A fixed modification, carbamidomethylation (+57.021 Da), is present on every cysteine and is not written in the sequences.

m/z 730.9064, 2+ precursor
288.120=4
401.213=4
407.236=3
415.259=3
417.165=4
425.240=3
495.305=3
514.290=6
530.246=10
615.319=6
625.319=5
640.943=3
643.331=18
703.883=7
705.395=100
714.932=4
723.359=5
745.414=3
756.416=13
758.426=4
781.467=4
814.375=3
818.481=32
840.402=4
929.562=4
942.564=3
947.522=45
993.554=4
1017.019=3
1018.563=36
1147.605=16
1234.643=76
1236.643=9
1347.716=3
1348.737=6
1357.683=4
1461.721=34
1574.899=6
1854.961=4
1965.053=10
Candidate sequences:
* LISEAELPNVFTK: very strong
Elemental formula: C67H109N15O21
Theoretical neutral mass: 1459.7922 Da
Error: +4.1 ppm
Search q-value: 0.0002
Stretches of unproven order: P8-K13
Interpreted peaks:
y6: 705.395
y7: 818.481
y8: 947.522
y9: 1018.563
y10: 1147.605
y11: 1234.643
y12: 1347.716
b5: 514.290
b6: 643.331
b7: 756.416
b4-H2O: 425.240
b6-H2O: 625.319
int. SEA: 288.120
int. SEAE: 417.165

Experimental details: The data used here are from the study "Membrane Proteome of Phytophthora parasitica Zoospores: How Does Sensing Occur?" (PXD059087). The sample was obtained from Phytophthora nicotianae. Sample details: material: zoospore flagella membrane fraction; time: zoospore stage; medium: V8 liquid medium, then 2% water agar for 7 days, zoospores released in water; extract: membrane-enriched (Mem-PER), SDS-PAGE gel band in-gel tryptic digest. Peptides were generated by digestion with trypsin. Spectra from timsTOF Pro.